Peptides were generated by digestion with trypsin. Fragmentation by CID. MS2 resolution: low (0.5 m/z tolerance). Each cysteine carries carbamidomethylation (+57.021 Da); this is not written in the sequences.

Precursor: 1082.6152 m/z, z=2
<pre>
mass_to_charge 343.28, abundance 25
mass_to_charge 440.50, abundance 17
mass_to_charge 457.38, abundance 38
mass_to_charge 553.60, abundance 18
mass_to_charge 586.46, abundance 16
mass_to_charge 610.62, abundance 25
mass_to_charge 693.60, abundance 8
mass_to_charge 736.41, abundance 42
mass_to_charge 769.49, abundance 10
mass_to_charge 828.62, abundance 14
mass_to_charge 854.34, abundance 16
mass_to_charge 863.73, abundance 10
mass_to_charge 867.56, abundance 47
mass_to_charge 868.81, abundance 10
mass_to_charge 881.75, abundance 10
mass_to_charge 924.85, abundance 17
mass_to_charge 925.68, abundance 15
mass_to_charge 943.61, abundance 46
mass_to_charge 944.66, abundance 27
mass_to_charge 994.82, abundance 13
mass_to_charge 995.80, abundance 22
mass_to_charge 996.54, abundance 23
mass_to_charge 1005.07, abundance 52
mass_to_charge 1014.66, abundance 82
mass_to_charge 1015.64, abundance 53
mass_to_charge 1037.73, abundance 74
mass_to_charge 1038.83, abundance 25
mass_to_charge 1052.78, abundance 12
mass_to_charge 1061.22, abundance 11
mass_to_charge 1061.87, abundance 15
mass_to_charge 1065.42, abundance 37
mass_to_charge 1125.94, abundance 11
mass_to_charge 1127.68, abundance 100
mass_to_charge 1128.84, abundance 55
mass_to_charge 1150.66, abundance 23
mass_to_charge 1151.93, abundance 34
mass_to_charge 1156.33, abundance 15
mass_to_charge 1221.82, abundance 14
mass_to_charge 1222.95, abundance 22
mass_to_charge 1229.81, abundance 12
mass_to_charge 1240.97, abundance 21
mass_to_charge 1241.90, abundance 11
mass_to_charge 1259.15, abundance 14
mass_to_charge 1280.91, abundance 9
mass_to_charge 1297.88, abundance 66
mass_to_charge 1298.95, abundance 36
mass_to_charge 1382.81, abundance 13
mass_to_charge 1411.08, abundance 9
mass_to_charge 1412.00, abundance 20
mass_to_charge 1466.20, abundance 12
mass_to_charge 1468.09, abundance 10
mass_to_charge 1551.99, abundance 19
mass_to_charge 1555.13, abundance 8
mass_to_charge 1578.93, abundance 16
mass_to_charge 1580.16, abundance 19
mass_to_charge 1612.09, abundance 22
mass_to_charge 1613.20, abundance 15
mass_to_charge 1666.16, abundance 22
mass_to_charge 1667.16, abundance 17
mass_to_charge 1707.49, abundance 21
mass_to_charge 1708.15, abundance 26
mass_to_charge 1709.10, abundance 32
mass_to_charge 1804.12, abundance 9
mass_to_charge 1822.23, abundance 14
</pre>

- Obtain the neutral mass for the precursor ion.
  From (m/z − 1.00728) × 2 we get 2163.216 Da.

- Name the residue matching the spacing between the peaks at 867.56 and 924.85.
  Gap 57.29: glycine (G), residue mass 57.02.

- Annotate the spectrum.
  343.28 is y3 | 440.50 is b4 | 457.38 is y4 | 553.60 is b5 | 586.46 is y5 | 610.62 is b6 | 736.41 is b8-H2O | 828.62 is y7 | 867.56 is b9 | 924.85 is b10 | 943.61 is y8 | 944.66 is y8 isotope | 995.80 is y20-H2O 2+ | 996.54 is y9-H2O | 1005.07 is y20 2+ | 1014.66 is y9 | 1015.64 is y9 isotope | 1037.73 is b11 | 1038.83 is b11 isotope | 1127.68 is y10 | 1128.84 is y10 isotope | 1150.66 is b12 | 1221.82 is b13 | 1240.97 is y11 | 1241.90 is y11 isotope | 1297.88 is y12 | 1298.95 is y12 isotope | 1411.08 is y13 | 1468.09 is y14 | 1555.13 is y15 | 1578.93 is b16 | 1612.09 is y16 | 1613.20 is y16 isotope | 1708.15 is b17 | 1709.10 is b17 isotope | 1804.12 is b18-H2O | 1822.23 is b18

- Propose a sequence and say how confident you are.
  (carb)-IGLILGSGLGILADEIENPVK (strong)